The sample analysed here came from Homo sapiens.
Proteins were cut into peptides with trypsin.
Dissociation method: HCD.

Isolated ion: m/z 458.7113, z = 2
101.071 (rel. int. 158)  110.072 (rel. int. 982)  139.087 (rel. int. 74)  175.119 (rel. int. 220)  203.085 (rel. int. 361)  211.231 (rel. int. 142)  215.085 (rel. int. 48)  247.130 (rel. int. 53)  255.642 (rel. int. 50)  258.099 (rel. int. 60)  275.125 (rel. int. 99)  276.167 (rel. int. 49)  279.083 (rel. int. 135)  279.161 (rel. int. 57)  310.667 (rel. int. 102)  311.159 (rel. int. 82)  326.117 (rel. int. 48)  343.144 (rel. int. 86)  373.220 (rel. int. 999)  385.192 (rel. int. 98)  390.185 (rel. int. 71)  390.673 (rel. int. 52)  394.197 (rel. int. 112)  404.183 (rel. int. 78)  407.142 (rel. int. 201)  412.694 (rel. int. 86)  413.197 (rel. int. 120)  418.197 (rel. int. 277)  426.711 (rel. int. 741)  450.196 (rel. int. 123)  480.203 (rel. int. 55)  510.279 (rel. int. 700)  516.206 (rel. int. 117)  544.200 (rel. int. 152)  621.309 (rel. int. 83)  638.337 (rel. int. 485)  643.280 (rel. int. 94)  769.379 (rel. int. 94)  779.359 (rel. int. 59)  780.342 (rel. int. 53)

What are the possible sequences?
M(ox)MQHPTR
Conf.: 0.99

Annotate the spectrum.
y1+ (175.119), y2+ (276.167), y3+ (373.220), y4+ (510.279), y4++ (255.642), y5+ (638.337), y6+ (769.379), y6++ (385.192), b2+ (279.083), b3+ (407.142), b4+ (544.200), y4-NH3++ (247.130), y5-NH3+ (621.309), y5-H2O++ (310.667), y5-NH3++ (311.159), b2-CH4SO+ (215.085), b3-CH4SO+ (343.144), b4-CH4SO+ (480.203), a4+ (516.206), p-CH4SO++ (426.711), p-NH3++ (450.196), Q immonium (101.071), H immonium (110.072)

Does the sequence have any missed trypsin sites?
No missed cleavages.